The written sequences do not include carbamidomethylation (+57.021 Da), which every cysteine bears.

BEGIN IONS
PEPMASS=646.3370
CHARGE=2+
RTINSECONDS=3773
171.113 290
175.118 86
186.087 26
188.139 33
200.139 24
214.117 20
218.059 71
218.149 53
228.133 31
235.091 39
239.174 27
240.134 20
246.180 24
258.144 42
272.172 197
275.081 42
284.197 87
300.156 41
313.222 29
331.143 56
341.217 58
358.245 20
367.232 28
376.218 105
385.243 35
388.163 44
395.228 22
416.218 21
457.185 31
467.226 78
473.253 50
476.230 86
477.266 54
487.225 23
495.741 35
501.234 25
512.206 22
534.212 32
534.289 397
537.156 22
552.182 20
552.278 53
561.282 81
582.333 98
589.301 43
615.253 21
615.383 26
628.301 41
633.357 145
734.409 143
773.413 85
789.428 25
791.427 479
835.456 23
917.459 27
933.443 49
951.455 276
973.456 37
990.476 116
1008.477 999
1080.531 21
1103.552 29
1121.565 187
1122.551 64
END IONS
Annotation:
y2+ 218.149
y4+ 376.218
y5+ 477.266
y6+ 534.289
y7+ 633.357
y8+ 734.409
y9+ 791.427
y10+ 951.455
y10++ 476.230
y11+ 1008.477
y12+ 1121.565
y12++ 561.282
b2+ 171.113
b3+ 284.197
b4+ 341.217
y2-H2O+ 200.139
y9-H2O+ 773.413
y10-H2O+ 933.443
y10-H2O++ 467.226
y11-H2O+ 990.476
y11-H2O++ 495.741
y12-H2O+ 1103.552
y12-H2O++ 552.278
a4+ 313.222
internal-GC 218.059
internal-GTV-H2O 240.134
internal-GTV 258.144
internal-GCG 275.081
internal-IGC 331.143
internal-IGCG 388.163
Best hit: GIIGCGTVGTGTAK
Confidence in the match: very strong
Theoretical neutral mass: 1290.6602 Da | Mass error: -0.6 ppm | Matched intensity: 76% | Protein: Homoserine dehydrogenase (thrA, O67677) | Position in protein: 7-20

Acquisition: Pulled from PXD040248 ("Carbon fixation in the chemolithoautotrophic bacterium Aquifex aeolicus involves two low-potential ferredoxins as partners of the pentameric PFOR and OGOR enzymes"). This sample is of Aquifex aeolicus origin. Cells lysed, total soluble and membrane proteins solubilised in 5% SDS, trypsin digested on S-Trap micro columns; nano-LC C18 (EASY-spray) on Q Exactive Plus, top-10 data-dependent acquisition, Proteome Discoverer/Sequest search. Recorded for this sample: strain: VF5; material: cells; medium: SME mineral medium with thiosulfate under H2/CO2; time: late exponential phase; extract: total protein extract (5% SDS), S-Trap digestion. Peptides were produced with trypsin as the protease. The fragments were produced by HCD.